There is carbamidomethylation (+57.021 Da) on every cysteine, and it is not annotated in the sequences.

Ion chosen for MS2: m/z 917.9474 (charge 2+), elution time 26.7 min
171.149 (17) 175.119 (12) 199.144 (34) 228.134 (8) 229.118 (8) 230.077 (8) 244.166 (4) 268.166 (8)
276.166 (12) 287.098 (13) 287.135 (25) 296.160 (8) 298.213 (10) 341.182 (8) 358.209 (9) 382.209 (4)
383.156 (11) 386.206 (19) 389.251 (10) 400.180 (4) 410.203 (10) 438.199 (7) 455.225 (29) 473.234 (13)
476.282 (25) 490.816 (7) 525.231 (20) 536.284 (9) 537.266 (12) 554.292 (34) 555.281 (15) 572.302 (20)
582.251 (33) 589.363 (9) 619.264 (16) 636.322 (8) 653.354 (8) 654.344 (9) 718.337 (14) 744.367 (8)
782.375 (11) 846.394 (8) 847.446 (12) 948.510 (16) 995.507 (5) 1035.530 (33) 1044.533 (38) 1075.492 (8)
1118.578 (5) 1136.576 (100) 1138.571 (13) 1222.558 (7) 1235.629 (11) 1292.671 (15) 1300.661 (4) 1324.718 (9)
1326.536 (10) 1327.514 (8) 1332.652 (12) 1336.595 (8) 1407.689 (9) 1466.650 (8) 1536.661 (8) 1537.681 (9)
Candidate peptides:
1) Q(+0.98)AINDGVTSTEELSITR, probability 65%
2) QAINDGVTSTEELSITR picked at isotope +1, probability 15%
The extra dalton could be deamidation or an isotope peak.
From protein: Prospero homeobox protein 1 (PROX1, Q92786)
Taxon: Homo sapiens
Precursor neutral mass: 1833.880 Da
Assigned peaks (first sequence):
* 175.119 = y1+
* 276.166 = y2+
* 389.251 = y3+
* 476.282 = y4+
* 589.363 = y5+
* 847.446 = y7+
* 948.510 = y8+
* 1035.530 = y9+
* 1136.576 = y10+
* 1235.629 = y11+
* 1292.671 = y12+
* 1407.689 = y13+
* 1118.578 = y10-H2O+
* 296.160 = b3-H2O+
* 410.203 = b4-H2O+
* 525.231 = b5-H2O+
* 582.251 = b6-H2O+
* 782.375 = b8-H2O+
* 287.098 = int(NDG)
* 400.180 = int(INDG)

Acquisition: Derived from Homo sapiens. Sample details: run type: fraction series; strain: Hep3B; material: cells; health: hepatocellular carcinoma; method: Q Exactive, data-dependent LC-MS/MS; fraction: fraction 22. Fragmentation was carried out by HCD.